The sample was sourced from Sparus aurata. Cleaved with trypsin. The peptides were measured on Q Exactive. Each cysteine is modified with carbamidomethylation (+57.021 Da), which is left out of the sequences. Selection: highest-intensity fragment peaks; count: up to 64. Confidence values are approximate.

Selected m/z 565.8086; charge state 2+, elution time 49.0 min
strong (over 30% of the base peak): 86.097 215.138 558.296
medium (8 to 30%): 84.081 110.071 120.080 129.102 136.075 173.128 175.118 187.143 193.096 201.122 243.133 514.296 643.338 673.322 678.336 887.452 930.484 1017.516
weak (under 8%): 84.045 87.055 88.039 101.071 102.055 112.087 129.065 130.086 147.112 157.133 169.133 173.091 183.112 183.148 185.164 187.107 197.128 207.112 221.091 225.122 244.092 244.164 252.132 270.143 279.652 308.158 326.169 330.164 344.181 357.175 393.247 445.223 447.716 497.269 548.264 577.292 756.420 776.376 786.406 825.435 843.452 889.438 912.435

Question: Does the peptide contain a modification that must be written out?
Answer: The answer is no.

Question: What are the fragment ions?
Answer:
84.045,immonium E-H2O
86.097,immonium L/I
102.055,immonium E
112.087,immonium R-NH3
173.128,a2
175.118,y1
183.112,b2-H2O
201.122,b2
215.138,internal-LE-CO
225.122,internal-LE-H2O
243.133,internal-LE
270.143,b3-H2O
330.164,internal-SLE
357.175,b4-H2O
497.269,y4-NH3
514.296,y4
643.338,y5
756.420,y6
825.435,y7-H2O
843.452,y7
930.484,y8
1017.516,y9

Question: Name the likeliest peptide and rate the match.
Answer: ISSSLEPIER [99%]

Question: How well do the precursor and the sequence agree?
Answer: Referenced to the computed m/z of 565.8062, the error is +4.2 ppm.

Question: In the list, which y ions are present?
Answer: y1, y4, y5, y6, y7, y8 and y9.

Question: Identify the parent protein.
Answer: Serine/threonine-protein kinase TBK1 (TBK1, A0A671WL41), residues 508 to 517.